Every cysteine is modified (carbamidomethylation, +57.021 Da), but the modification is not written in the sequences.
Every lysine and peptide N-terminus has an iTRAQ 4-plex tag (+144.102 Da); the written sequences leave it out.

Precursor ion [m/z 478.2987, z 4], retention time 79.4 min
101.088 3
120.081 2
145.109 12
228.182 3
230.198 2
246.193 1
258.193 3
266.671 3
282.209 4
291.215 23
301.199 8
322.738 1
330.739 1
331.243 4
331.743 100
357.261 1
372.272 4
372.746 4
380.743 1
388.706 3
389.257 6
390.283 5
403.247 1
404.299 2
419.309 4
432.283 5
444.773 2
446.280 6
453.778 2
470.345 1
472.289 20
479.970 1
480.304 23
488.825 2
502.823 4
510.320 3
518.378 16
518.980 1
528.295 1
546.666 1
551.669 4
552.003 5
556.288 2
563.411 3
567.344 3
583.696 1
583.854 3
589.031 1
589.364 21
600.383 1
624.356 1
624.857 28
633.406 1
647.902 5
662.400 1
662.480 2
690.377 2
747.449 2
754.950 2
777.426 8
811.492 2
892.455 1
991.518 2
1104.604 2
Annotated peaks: immonium F 120.08, tag ion 145.11, a1 230.20, b1 258.19, y2^2 282.21, y1 291.22, y3^2 331.74, b2 357.26, internal-VK 372.27, b4^2 372.75, y4-NH3^2 380.74, y4^2 389.26, y5-H2O^2 444.77, b5^2 446.28, y5^2 453.78, b3 472.29, y8^3 480.30, b6^2 502.82, y6^2 510.32, y10^3 551.67, y10^3 iso1 552.00, y2 563.41, b7^2 567.34, y7^2 583.85, b8^2 624.86, internal-KFLE 662.40, y3 662.48
Interpretation: LVDKFLEDVKK (0.99)
PTMs: only the fixed ones
Mass error: -4.1 ppm
Matched intensity: 69%
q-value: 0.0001
Organism: Homo sapiens
Neutral mass: 1909.166 Da

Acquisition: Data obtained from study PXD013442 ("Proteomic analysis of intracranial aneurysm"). Species sampled: Homo sapiens. Experimental condition: material: brain vessel tissue; groups in itraq mix: control and three intracranial aneurysm subgroups (pooled). Protease used: trypsin. Instrument and fragmentation method: LTQ Orbitrap, HCD.